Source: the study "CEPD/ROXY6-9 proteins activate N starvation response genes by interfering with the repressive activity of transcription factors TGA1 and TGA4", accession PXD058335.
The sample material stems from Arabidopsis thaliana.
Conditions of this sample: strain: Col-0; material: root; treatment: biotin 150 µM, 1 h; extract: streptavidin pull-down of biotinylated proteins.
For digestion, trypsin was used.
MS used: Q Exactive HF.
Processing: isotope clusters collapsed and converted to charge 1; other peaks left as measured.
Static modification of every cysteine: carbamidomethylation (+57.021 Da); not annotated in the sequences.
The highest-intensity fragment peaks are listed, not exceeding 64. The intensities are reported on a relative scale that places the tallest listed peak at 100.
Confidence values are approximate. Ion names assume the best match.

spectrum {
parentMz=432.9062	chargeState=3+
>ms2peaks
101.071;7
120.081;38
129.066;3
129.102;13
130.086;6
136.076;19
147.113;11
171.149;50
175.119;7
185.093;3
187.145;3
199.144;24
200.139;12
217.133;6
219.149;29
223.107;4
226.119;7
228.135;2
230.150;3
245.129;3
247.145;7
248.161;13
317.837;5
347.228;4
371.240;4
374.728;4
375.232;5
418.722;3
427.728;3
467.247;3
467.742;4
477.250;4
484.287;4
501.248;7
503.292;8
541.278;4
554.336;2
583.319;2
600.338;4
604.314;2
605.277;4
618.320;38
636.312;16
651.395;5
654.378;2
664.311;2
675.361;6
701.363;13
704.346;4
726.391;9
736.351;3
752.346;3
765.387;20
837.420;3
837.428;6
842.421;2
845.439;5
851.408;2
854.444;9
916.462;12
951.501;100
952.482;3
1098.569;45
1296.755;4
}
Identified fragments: y(1) = 147.113, y(2) = 248.161, y(3) = 347.228, y(4) = 484.287, y(6) = 726.391, y(7) = 854.444, y(7)(2+) = 427.728, y(8) = 951.501, y(8)(3+) = 317.837, y(9) = 1098.569, b(2) = 199.144, y(1)-H2O = 129.102, y(1)-NH3 = 130.086, y(2)-H2O = 230.150, y(7)-NH3 = 837.420, y(7)-H2O(2+) = 418.722, y(8)-H2O(2+) = 467.247, y(8)-NH3(2+) = 467.742, y(9)-NH3(2+) = 541.278, a(2) = 171.149, internal FP-CO = 217.133, internal VF-CO = 219.149, internal PQ = 226.119, internal FP = 245.129, internal VF = 247.145, internal PQNQH = 605.277, internal PQNQHV = 704.346, immonium Q = 101.071, immonium F = 120.081
Peptide call: VVFPQNQHVTK
Conf.: 0.99
Chemical formula: C59H93N17O16; Theoretical neutral mass: 1295.6986 Da; Precursor error: -1.4 ppm; Bonds covered: 8 of 10; Stretches of unproven order: N6-Q7